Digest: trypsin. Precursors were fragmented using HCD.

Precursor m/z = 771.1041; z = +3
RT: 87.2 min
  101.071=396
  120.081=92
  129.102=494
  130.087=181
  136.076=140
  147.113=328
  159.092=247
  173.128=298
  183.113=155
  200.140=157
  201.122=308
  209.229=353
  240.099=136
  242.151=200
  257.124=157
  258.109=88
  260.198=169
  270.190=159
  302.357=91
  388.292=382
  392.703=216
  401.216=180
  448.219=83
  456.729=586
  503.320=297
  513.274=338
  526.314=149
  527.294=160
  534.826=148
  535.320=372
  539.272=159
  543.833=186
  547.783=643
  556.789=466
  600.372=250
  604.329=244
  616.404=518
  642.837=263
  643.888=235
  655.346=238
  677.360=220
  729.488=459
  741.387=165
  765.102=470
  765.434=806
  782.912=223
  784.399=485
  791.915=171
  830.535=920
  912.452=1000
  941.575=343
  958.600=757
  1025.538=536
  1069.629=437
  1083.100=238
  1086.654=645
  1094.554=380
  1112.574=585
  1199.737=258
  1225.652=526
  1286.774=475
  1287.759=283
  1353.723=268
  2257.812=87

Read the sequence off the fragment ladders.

The precursor, m/z 771.1041 with charge state 3+, has neutral mass 2310.290 Da.

With water plus a proton (19.018) as the starting point, the y ladder from the C-terminus reads:
y1 147.113: +128.095 = K
y2 260.198: +113.085 = L/I
y3 388.292: +128.094 = K
y4 503.320: +115.028 = D
y5 616.404: +113.084 = L/I
y6 729.488: +113.084 = L/I
y7 830.535: +101.047 = T
y8 958.600: +128.065 = Q
y9 1086.654: +128.054 = Q
y10 1199.737: +113.083 = L/I
y11 1286.774: +87.037 = S
Remainder from the last y ion to MH+: 1024.52 = an open gap

For the b series, read from the N-terminus and start from a proton (1.007):
b2 270.190: +269.183 = a gap consistent with L/I + R
b4 527.294: +257.104 = a gap consistent with A + W, or E + Q
b5 655.346: +128.052 = Q
b6 784.399: +129.053 = E
b7 912.452: +128.053 = Q
b8 1025.538: +113.086 = L/I
b9 1112.574: +87.036 = S
b10 1225.652: +113.078 = L/I
b11 1353.723: +128.071 = Q

Partial sequence: <gap 269.183><gap 257.104>QEQLSLQQTLLDKLK. Leu and Ile weigh the same, so both are written L.

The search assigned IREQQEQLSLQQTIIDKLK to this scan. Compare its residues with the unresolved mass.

- IR: calculated 269.185, observed 269.183
- EQ: calculated 257.101, observed 257.104
Whole peptide: calculated 2310.291 Da, measured 2310.290.

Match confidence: 99%
Peak labels: y1 at 147.113; y2 at 260.198; y3 at 388.292; y4 at 503.320; y5 at 616.404; y6 at 729.488; y7 at 830.535; y8 at 958.600; y9 at 1086.654; y9^2 at 543.833; y10 at 1199.737; y10^2 at 600.372; y11 at 1286.774; y11^2 at 643.888; b2 at 270.190; b4 at 527.294; b5 at 655.346; b6 at 784.399; b6^2 at 392.703; b7 at 912.452; b7^2 at 456.729; b8 at 1025.538; b8^2 at 513.274; b9 at 1112.574; b9^2 at 556.789; b10 at 1225.652; b11 at 1353.723; b11^2 at 677.360; b12^2 at 741.387; b13^2 at 791.915; b18^2 at 1083.100; y1-H2O at 129.102; y1-NH3 at 130.087; y8-NH3 at 941.575; y9-NH3 at 1069.629; y9-H2O^2 at 534.826; y9-NH3^2 at 535.320; b7-NH3^2 at 448.219; b9-H2O at 1094.554; b9-H2O^2 at 547.783; b10-H2O^2 at 604.329; b13-H2O^2 at 782.912; precursor-H2O^3 at 765.102; precursor-NH3^3 at 765.434; internal LS-CO at 173.128; internal LS-H2O at 183.113; internal LS at 201.122; internal EQ-H2O at 240.099; internal QL at 242.151; internal QQ at 257.124; internal EQ at 258.109; Q immonium at 101.071